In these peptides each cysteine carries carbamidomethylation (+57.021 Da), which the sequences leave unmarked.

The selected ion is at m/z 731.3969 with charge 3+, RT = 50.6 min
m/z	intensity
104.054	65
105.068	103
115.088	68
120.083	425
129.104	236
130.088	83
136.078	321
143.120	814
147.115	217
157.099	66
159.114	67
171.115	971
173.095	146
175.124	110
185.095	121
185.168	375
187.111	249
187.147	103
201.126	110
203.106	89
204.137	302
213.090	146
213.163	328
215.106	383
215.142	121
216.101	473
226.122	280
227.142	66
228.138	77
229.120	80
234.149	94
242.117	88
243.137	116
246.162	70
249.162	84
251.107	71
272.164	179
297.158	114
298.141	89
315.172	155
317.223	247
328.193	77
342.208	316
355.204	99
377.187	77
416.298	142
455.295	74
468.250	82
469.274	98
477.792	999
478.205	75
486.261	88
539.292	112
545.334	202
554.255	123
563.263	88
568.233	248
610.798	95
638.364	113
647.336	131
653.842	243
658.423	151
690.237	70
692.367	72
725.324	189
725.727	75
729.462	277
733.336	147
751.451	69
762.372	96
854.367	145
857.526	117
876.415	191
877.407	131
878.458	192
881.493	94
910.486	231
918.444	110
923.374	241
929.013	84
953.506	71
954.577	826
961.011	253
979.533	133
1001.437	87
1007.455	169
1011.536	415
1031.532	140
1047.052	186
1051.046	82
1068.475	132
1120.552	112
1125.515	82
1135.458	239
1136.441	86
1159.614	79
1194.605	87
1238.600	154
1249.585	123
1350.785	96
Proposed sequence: VATTGQM(+15.99)HGPELPQAIEVLGK
How sure: almost certain
Theoretical neutral mass: 2191.1307 Da
Precursor mass error: +17.4 ppm
Share of listed intensity explained: 59%
Cleavages seen: 14 of 20
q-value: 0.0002
Protein: Glutamate--tRNA ligase (gltX, A0A1D2LJ95)
Location: 458-478
Precursor neutral mass: 2191.169 Da
Marked peaks:
mz,ion
147.115,y1
204.137,y2
317.223,y3
159.114,y3++
545.334,y5
658.423,y6
729.462,y7
857.526,y8
954.577,y9
477.792,y9++
1350.785,y13
910.486,y17++
961.011,y18++
1011.536,y19++
1047.052,y20++
171.115,b2
272.164,b3
1125.515,b11
563.263,b11++
1238.600,b12
129.104,y1-H2O
130.088,y1-NH3
187.111,y2-NH3
469.274,y9-NH3++
929.013,y18-CH4SO++
979.533,y19-CH4SO++
355.204,b4-H2O
554.255,b11-H2O++
610.798,b12-H2O++
143.120,a2
173.095,int AT
185.095,int TT-H2O
185.168,int VL-CO
201.126,int EV-CO
203.106,int TT
213.163,int VL
215.142,int EL-CO
226.122,int PQ
229.120,int EV
243.137,int EL
297.158,int PQA
342.208,int IEV
455.295,int IEVL
468.250,int ELPQ
539.292,int PQAIE
638.364,int PQAIEV
104.054,imm(M)

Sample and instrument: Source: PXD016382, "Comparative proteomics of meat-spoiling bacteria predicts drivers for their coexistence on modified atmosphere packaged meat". Sample conditions: material: bacterial cells; medium: meat simulation medium; time: exponential growth phase. Enzymatic digestion was performed using trypsin. The instrument was Q Exactive HF-X, and the fragmentation method was HCD.